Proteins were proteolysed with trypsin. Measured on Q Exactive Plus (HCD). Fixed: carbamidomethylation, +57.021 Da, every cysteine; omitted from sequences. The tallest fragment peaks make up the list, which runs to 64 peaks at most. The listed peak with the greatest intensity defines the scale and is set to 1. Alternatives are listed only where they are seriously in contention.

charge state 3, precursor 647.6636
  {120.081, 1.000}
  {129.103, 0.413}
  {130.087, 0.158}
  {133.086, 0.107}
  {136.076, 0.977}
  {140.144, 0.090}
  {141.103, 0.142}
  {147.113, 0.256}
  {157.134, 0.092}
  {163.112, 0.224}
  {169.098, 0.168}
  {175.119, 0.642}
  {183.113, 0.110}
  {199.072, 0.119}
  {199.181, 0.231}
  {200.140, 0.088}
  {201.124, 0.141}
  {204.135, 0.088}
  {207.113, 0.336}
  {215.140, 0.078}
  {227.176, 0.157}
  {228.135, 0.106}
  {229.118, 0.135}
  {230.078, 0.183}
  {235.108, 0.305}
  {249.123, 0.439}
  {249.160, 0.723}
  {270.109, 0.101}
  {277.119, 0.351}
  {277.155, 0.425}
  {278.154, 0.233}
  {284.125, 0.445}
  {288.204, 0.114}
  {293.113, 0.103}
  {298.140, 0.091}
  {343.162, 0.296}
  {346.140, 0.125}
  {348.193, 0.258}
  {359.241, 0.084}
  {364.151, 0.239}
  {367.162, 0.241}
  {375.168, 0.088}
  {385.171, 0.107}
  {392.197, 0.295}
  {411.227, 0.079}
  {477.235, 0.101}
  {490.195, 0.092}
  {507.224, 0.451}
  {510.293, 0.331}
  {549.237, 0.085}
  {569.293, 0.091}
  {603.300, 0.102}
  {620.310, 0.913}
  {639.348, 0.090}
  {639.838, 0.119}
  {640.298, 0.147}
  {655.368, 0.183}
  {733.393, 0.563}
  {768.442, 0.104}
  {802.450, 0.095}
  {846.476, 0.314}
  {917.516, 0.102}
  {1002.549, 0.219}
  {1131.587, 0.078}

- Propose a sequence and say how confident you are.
  LYAYEPADTALLLDNMK
Posterior probability: 0.99
Competing matches: none

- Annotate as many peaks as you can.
  imm. Y = 136.076, y5 = 620.310, a2 = 249.160, y6 = 733.393, y4 = 507.224, internal-PAD = 284.125, b2 = 277.155, y1-H2O = 129.103, y7 = 846.476, internal-LDN = 343.162, y3 = 392.197, b3 = 348.193, y1 = 147.113, internal-AYE = 364.151, y2 = 278.154, y1-NH3 = 130.087, b5 = 640.298, internal-AYE-H2O = 346.140, internal-PADT = 385.171, y8 = 917.516, y4-NH3 = 490.195, internal-EPA = 298.140, internal-PADTAL = 569.293, y3-NH3 = 375.168

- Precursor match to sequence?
  Theoretical m/z 647.6606; mass error +4.6 ppm.

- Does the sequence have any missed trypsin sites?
  No missed cleavages.

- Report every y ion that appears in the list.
  y1, y2, y3, y4, y5, y6, y7 and y8.